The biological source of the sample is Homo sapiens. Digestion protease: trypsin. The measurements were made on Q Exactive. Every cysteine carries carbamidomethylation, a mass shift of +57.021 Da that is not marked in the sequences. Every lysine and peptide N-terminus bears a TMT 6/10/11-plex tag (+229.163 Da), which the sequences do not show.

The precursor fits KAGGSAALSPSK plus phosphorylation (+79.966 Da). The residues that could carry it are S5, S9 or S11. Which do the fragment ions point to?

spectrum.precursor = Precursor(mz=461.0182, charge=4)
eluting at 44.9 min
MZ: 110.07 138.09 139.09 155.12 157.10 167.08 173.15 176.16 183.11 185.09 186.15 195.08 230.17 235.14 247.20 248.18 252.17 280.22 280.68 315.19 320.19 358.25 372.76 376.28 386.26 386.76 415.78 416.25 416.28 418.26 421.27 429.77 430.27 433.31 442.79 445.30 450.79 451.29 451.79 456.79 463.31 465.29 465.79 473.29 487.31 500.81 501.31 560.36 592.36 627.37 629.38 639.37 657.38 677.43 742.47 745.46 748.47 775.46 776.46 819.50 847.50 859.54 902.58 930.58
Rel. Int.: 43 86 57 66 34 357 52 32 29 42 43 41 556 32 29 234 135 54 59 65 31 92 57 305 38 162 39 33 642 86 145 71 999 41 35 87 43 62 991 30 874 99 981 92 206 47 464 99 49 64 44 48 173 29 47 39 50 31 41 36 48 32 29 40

The ions y3++ at 280.68, y2 at 463.31 and y3 at 560.36 fit S9 and not S11. S9 fits b5++ at 430.27, b6++ at 465.79 and b7++ at 501.31; the alternative, S5, fails to. S9 is the site: KAGGSAALS[+79.9663]PSK.

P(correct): 0.99
Fragment assignments: 157.10 -> int. PS-CO; 167.08 -> int. PS-H2O; 185.09 -> int. PS; 230.17 -> cleaved tag; 280.68 -> y3++; 315.19 -> y4-H3PO4++; 358.25 -> b3++; 376.28 -> y1; 386.76 -> b4++; 421.27 -> b5-H2O++; 430.27 -> b5++; 445.30 -> y2-H2O; 456.79 -> b6-H2O++; 463.31 -> y2; 465.79 -> b6++; 501.31 -> b7++; 560.36 -> y3; 592.36 -> b9-H3PO4++; 629.38 -> y4-H3PO4; 742.47 -> y5-H3PO4; 859.54 -> b5; 902.58 -> a6; 930.58 -> b6